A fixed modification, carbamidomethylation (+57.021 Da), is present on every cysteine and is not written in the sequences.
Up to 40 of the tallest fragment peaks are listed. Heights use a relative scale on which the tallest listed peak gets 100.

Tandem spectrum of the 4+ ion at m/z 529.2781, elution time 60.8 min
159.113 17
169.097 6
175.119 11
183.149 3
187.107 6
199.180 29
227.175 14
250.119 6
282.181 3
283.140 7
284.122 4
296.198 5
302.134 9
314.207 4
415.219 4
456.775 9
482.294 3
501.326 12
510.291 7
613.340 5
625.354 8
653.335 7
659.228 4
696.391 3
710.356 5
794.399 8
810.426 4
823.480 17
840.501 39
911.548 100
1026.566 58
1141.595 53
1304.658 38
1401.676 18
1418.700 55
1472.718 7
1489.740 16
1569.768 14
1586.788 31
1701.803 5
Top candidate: LLSVDPANYDDAPLEGIRR (prob. 0.99)
Modified residues: none; Chemical formula: C92H148N26O31; Calculated mass: 2113.0804 Da; Precursor error: +1.4 ppm; Matched intensity: 93%; Bond coverage: 13 of 18; Protein: 5-oxoprolinase (SMACR_03136, A0A8S8ZXX1); Species: Sordaria macrospora; Measured neutral mass: 2113.083 Da
Matched peaks: 159.113 [internal SV-CO] | 169.097 [internal PA] | 175.119 [y1] | 187.107 [internal SV] | 199.180 [a2] | 227.175 [b2] | 282.181 [internal APL] | 283.140 [internal PAN] | 284.122 [internal DPA] | 296.198 [b3-H2O] | 302.134 [internal SVD] | 314.207 [b3] | 415.219 [internal LSVD] | 501.326 [y4] | 510.291 [b5-H2O] | 613.340 [y5-NH3] | 625.354 [b6] | 696.391 [b7] | 823.480 [y7-NH3] | 840.501 [y7] | 911.548 [y8] | 1026.566 [y9] | 1141.595 [y10] | 1304.658 [y11] | 1401.676 [y12-NH3] | 1418.700 [y12] | 1472.718 [y13-NH3] | 1489.740 [y13] | 1569.768 [y14-NH3] | 1586.788 [y14] | 1701.803 [y15]

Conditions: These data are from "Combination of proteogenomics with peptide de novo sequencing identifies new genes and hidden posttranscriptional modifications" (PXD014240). Origin (species): Sordaria macrospora. Sample details: strain: R19027 (wild type); genotype: wild type; genome: PRJNA391581; material: mycelium; time: 7 days; medium: BMM liquid medium; method: trypsin digestion, pH 8. The peptides result from digestion with trypsin.